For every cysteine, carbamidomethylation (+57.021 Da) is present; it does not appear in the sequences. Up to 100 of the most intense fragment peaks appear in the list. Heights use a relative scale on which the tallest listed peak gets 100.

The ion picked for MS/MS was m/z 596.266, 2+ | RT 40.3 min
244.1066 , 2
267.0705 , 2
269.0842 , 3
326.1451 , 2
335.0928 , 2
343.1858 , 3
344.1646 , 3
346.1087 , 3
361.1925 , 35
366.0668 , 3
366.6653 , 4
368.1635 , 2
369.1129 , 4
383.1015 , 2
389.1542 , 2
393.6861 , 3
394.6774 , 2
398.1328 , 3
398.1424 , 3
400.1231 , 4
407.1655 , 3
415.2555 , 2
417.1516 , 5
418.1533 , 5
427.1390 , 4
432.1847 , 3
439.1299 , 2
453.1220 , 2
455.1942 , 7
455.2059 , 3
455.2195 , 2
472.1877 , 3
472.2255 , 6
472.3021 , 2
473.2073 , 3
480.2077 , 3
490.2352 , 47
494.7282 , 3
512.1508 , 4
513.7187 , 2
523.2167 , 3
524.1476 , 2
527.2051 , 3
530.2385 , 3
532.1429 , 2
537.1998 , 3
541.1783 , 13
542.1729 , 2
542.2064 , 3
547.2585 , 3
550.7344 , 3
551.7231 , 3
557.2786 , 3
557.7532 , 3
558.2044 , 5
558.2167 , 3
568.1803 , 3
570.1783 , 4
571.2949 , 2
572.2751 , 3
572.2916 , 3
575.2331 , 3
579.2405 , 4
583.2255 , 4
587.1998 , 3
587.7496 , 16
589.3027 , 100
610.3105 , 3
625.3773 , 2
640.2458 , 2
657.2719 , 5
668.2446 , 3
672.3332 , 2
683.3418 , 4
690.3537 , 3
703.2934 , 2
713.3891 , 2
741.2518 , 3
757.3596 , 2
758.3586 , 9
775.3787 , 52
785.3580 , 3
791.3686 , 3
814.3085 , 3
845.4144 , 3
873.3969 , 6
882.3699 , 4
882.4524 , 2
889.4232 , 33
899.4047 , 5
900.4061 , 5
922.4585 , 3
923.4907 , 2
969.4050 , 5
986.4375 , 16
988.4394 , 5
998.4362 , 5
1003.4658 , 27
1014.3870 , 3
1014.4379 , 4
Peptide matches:
1. GMNNWVEWR	0.99
Modifications: none
Calculated mass: 1190.5291 Da
Explained intensity: 58%
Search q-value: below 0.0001
Stretches of unproven order: G1-M2, W8-R9
Peak labels:
| m/z | ion |
|---|---|
| 343.19 | y2-H2O+ |
| 344.16 | y2-NH3+ |
| 361.19 | y2+ |
| 389.15 | a4+ |
| 400.12 | b4-NH3+ |
| 417.15 | b4+ |
| 472.23 | y3-H2O+ |
| 473.21 | y3-NH3+ |
| 490.24 | y3+ |
| 571.29 | y4-H2O+ |
| 572.28 | y4-NH3+ |
| 587.75 | precursor-NH3++ |
| 589.30 | y4+ |
| 758.36 | y5-NH3+ |
| 775.38 | y5+ |
| 814.31 | b7-NH3+ |
| 889.42 | y6+ |
| 986.44 | y7-NH3+ |
| 1003.47 | y7+ |

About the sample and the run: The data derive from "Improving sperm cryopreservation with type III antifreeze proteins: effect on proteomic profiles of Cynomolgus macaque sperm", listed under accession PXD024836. Experimental condition: organism: Macaca fascicularis; material: sperm. The sample was digested using trypsin. Mass spectrometer used: timsTOF Pro.